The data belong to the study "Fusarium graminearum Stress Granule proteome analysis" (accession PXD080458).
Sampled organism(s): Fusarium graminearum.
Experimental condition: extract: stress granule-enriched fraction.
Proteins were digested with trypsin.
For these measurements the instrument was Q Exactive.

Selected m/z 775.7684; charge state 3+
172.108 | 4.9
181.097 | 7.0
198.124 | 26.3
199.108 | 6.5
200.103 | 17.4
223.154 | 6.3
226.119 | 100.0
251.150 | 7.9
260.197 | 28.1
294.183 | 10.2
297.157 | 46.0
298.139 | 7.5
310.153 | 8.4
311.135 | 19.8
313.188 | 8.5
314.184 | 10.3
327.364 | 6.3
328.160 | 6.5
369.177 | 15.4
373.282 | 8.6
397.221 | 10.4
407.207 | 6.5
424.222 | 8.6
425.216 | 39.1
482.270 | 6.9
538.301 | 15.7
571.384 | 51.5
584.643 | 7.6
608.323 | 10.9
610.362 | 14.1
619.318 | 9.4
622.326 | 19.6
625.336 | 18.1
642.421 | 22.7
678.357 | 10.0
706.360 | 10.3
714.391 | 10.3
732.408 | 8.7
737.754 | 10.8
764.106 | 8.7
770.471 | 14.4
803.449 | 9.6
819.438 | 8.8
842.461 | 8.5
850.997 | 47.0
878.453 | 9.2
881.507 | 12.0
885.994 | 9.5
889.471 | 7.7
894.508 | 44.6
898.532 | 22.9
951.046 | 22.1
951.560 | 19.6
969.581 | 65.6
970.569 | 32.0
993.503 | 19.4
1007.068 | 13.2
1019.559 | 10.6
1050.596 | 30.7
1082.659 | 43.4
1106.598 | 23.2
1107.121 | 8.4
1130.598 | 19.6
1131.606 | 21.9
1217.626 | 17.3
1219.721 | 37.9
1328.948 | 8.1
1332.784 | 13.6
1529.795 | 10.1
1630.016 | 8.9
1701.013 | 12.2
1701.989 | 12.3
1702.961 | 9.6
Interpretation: PQAQLSPAEALHLAQQAPTILK [99%]
Modifications: none; Molecular formula: C104H173N29O31; Calculated mass: 2324.2852 Da; Error: -0.8 ppm; Cleavages seen: 15 of 21; Protein's organism: Gibberella zeae; Observed mass: 2324.283 Da; Stretches of unproven order: P1-Q2, P7-A10, P18-T19, L21-K22
Marked peaks: {"internal QA-CO": 172.108, "internal PT-H2O": 181.097, "a2": 198.124, "internal PT": 199.108, "internal QA": 200.103, "internal LH-CO": 223.154, "b2": 226.119, "internal LH": 251.150, "y2": 260.197, "b3": 297.157, "internal PAE": 298.139, "internal AQL": 313.188, "internal QAQ": 328.160, "internal PAEA": 369.177, "y3": 373.282, "a4": 397.221, "b4-H2O": 407.207, "b4": 425.216, "b5": 538.301, "y5": 571.384, "y11 2+": 610.362, "internal PAEALH": 619.318, "b12 2+": 622.326, "b6": 625.336, "y6": 642.421, "b14 2+": 714.391, "y7": 770.471, "y16 2+": 850.997, "y8-NH3": 881.507, "y17-NH3 2+": 885.994, "y17 2+": 894.508, "y8": 898.532, "y18 2+": 951.046, "y9-H2O": 951.560, "y9": 969.581, "b10": 993.503, "y20 2+": 1050.596, "y10": 1082.659, "b11": 1106.598, "y11": 1219.721}